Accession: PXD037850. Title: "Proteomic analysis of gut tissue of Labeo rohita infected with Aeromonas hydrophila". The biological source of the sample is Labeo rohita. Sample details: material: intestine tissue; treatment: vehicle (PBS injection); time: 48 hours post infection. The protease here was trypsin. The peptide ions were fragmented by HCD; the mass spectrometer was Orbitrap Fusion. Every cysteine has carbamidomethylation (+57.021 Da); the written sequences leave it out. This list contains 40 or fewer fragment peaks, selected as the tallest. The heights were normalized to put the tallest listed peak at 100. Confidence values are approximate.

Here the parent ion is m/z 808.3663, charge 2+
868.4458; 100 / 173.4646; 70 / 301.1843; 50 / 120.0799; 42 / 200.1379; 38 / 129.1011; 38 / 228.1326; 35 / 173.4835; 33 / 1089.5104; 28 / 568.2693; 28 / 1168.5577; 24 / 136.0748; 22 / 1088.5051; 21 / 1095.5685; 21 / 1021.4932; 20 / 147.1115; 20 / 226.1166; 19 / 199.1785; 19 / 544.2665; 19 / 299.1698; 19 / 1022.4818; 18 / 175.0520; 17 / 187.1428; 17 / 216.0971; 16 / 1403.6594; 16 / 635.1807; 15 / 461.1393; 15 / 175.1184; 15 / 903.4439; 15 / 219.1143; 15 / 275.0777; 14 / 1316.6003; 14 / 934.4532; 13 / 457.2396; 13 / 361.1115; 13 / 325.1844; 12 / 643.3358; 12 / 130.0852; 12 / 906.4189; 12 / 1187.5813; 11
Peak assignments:
868.4458  y8
301.1843  y3
129.1011  y1-H2O
228.1326  internal GGL
568.2693  internal PQVDQ
1095.5685  y11
147.1115  y1
544.2665  y5
175.0520  b1
635.1807  b6
275.0777  internal CGG
361.1115  b3
325.1844  internal PQV
643.3358  y6
130.0852  y1-NH3
Peptide matches: {"(+43.01)-MADCGGLPQVDQPGK": "90%"}
Elemental formula: C65H106N20O24S2 | Precursor error: +3.1 ppm | Share of listed intensity explained: 43% | Bonds covered: 9 of 14 | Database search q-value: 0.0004 | Residues whose order the peaks leave open: A2-D3, P8-Q9, D11-Q12, P13-G14